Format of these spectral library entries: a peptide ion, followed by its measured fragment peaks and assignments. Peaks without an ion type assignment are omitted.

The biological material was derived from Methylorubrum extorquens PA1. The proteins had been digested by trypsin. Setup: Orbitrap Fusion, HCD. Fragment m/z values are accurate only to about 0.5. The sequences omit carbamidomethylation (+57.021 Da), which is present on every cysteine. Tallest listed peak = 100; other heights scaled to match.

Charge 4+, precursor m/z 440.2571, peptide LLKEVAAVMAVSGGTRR
175.10 20 y1
199.23 5 a2
317.27 11 y6(2+)
366.86 29 y7(2+)
402.35 70 y8(2+)
432.20 5 y3
467.89 100 y9(2+)
517.64 14 y10(2+)
616.38 13 y6-NH3
617.54 6 y6-NH3 M+1
654.52 4 b6
707.49 9 b7-H2O
725.55 17 b7
726.62 6 b7 M+1
Confidence: secure